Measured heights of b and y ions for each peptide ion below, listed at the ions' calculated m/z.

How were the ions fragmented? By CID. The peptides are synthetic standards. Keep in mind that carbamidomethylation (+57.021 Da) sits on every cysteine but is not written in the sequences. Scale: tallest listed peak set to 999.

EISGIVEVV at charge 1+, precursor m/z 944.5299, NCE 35
330.17|1 [b3]
346.20|3 [y3]
387.19|15 [b4]
445.27|14 [y4]
500.27|59 [b5]
558.35|6 [y5]
599.34|127 [b6]
615.37|58 [y6]
702.40|44 [y7]
728.38|315 [b7]
815.49|1 [y8]
827.45|999 [b8]

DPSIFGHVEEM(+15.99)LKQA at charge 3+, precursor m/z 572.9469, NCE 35
213.09|65 [b2]
218.11|37 [y2]
230.15|2 [y4++]
300.12|56 [b3]
303.67|5 [y5++]
346.21|31 [y3]
368.19|13 [y6++]
413.20|50 [b4]
427.21|16 [b8++]
432.71|5 [y7++]
459.29|39 [y4]
482.24|22 [y8++]
491.74|43 [b9++]
550.77|50 [y9++]
556.26|57 [b10++]
560.27|142 [b5]
579.28|63 [y10++]
606.33|23 [y5]
617.29|11 [b6]
629.77|45 [b11++]
652.82|999 [y11++]
686.32|72 [b12++]
709.36|249 [y12++]
735.37|70 [y6]
750.36|204 [b13++]
752.88|530 [y13++]
754.35|171 [b7]
801.40|21 [y14++]
814.39|171 [b14++]
853.42|6 [b8]
864.41|30 [y7]
963.48|15 [y8]
982.46|9 [b9]
1100.54|1 [y9]
1111.51|5 [b10]
1157.56|2 [y10]
1258.54|6 [b11]
1304.63|1 [y11]
1371.62|22 [b12]
1499.72|2 [b13]

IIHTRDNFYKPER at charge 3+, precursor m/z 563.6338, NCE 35
175.12|39 [y1]
182.62|1 [b3++]
201.11|6 [y3++]
227.18|31 [b2]
233.14|2 [b4++]
265.16|9 [y4++]
304.16|9 [y2]
311.20|7 [b5++]
346.69|27 [y5++]
364.23|55 [b3]
368.71|12 [b6++]
401.21|210 [y3]
420.22|33 [y6++]
425.73|37 [b7++]
465.28|21 [b4]
477.25|316 [y7++]
499.26|126 [b8++]
529.31|126 [y4]
534.76|39 [y8++]
580.80|40 [b9++]
621.38|11 [b5]
644.84|68 [b10++]
663.33|305 [y10++]
692.37|119 [y5]
693.37|42 [b11++]
731.86|999 [y11++]
736.41|150 [b6]
757.89|96 [b12++]
788.40|66 [y12++]
839.44|10 [y6]
850.45|23 [b7]
953.48|18 [y7]
997.52|43 [b8]
1068.51|3 [y8]
1160.58|33 [b9]
1288.68|9 [b10]

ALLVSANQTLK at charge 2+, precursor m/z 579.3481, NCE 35
185.13|92 [b2]
260.20|26 [y2]
298.21|329 [b3]
302.18|1 [y5++]
361.24|59 [y3]
381.21|3 [y7++]
397.28|297 [b4]
430.75|21 [y8++]
484.31|109 [b5]
487.29|438 [y9++]
489.30|42 [y4]
543.83|15 [y10++]
555.35|75 [b6]
603.35|145 [y5]
669.39|19 [b7]
674.38|210 [y6]
761.42|999 [y7]
797.45|38 [b8]
860.48|435 [y8]
898.50|40 [b9]
973.57|160 [y9]
1011.58|78 [b10]

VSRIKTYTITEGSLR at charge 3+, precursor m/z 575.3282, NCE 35
172.11|2 [b3++]
175.12|24 [y1]
187.11|28 [b2]
188.12|1 [y3++]
281.15|11 [y5++]
288.20|15 [y2]
292.70|10 [b5++]
331.68|11 [y6++]
343.21|76 [b3]
343.22|76 [b6++]
375.24|68 [y3]
388.22|16 [y7++]
424.75|75 [b7++]
432.26|381 [y4]
456.29|49 [b4]
475.28|108 [b8++]
520.27|17 [y9++]
531.82|308 [b9++]
561.30|479 [y5]
570.80|3 [y10++]
582.34|8 [b10++]
584.39|148 [b5]
646.86|102 [b11++]
662.35|999 [y6]
675.37|39 [b12++]
685.44|65 [b6]
691.39|12 [y12++]
718.89|13 [b13++]
769.44|19 [y13++]
775.43|313 [y7]
775.43|313 [b14++]
812.95|18 [y14++]
848.50|91 [b7]
876.48|153 [y8]
949.55|36 [b8]
1039.54|18 [y9]
1062.63|23 [b9]
1140.59|5 [y10]
1436.77|1 [b13]

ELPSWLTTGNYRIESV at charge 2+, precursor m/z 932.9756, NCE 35
334.16|6 [y3]
340.19|1 [b3]
427.22|4 [b4]
447.24|13 [y4]
469.24|2 [y8++]
570.29|3 [y10++]
603.35|75 [y5]
613.30|26 [b5]
709.86|99 [b12++]
719.87|21 [y12++]
726.38|65 [b6]
763.39|5 [y13++]
766.40|71 [b13++]
766.41|71 [y6]
811.91|999 [y14++]
827.43|27 [b7]
830.92|131 [b14++]
868.45|13 [y15++]
874.44|86 [b15++]
880.45|43 [y7]
937.47|32 [y8]
985.50|12 [b9]
1038.52|130 [y9]
1099.54|15 [b10]
1139.57|251 [y10]
1252.65|133 [y11]
1262.61|26 [b11]
1418.71|48 [b12]
1438.73|23 [y12]
1525.76|11 [y13]
1531.79|31 [b13]
1622.82|16 [y14]
1660.83|7 [b14]

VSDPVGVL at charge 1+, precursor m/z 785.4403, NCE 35
288.19|1 [y3]
302.13|2 [b3]
387.26|1 [y4]
399.19|5 [b4]
484.31|123 [y5]
498.26|50 [b5]
555.28|49 [b6]
599.34|42 [y6]
654.35|999 [b7]
686.37|2 [y7]

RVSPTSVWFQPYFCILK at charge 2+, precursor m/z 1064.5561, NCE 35
343.21|12 [b3]
373.28|11 [y3]
440.26|5 [b4]
457.25|16 [b8++]
533.31|52 [y4]
541.31|16 [b5]
594.81|13 [b10++]
608.32|13 [y9++]
628.34|29 [b6]
643.34|42 [b11++]
680.38|83 [y5]
701.35|22 [y10++]
724.87|23 [b12++]
727.41|341 [b7]
750.89|16 [y11++]
794.41|60 [y12++]
798.40|55 [b13++]
843.44|57 [y6]
844.93|11 [y13++]
878.42|81 [b14++]
893.46|16 [y14++]
913.49|136 [b8]
934.96|100 [b15++]
940.50|450 [y7]
986.51|59 [y16++]
991.50|72 [b16++]
1068.55|7 [y8]
1188.62|999 [b10]
1215.62|84 [y9]
1285.67|43 [b11]
1401.70|156 [y10]
1448.73|152 [b12]
1500.77|27 [y11]
1587.80|19 [y12]
1595.80|186 [b13]
1755.83|80 [b14]
1785.90|15 [y14]
1868.92|134 [b15]
1872.94|12 [y15]
1982.00|75 [b16]

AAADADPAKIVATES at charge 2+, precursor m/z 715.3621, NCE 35
214.12|9 [b3]
235.09|70 [y2]
329.15|44 [b4]
336.14|170 [y3]
374.22|10 [y7++]
400.18|65 [b5]
406.20|4 [b9++]
407.18|241 [y4]
458.26|10 [y9++]
462.74|26 [b10++]
506.25|127 [y5]
512.28|155 [b11++]
515.21|241 [b6]
547.80|278 [b12++]
551.29|17 [y11++]
598.32|482 [b13++]
612.26|51 [b7]
619.33|65 [y6]
644.33|118 [y13++]
662.84|503 [b14++]
683.30|102 [b8]
747.42|25 [y7]
811.39|92 [b9]
818.46|9 [y8]
915.51|271 [y9]
924.48|346 [b10]
1023.55|999 [b11]
1030.54|78 [y10]
1094.58|781 [b12]
1101.58|27 [y11]
1195.63|415 [b13]
1216.61|13 [y12]
1287.64|2 [y13]
1324.67|4 [b14]

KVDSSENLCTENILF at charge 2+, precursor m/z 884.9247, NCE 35
279.17|38 [y2]
343.20|19 [b3]
392.25|26 [y3]
430.23|31 [b4]
437.22|3 [b8++]
506.30|54 [y4]
517.23|35 [b9++]
517.26|35 [b5]
632.28|24 [b11++]
635.34|15 [y5]
646.30|79 [b6]
689.30|129 [b12++]
736.39|188 [y6]
745.84|729 [b13++]
760.35|34 [b7]
802.39|999 [b14++]
873.43|172 [b8]
896.42|41 [y7]
1009.50|12 [y8]
1033.46|112 [b9]
1123.55|32 [y9]
1134.51|27 [b10]
1252.59|12 [y10]
1263.55|83 [b11]
1339.62|3 [y11]
1377.60|54 [b12]
1426.65|9 [y12]
1490.68|149 [b13]
1541.68|17 [y13]
1603.76|8 [b14]
1640.75|1 [y14]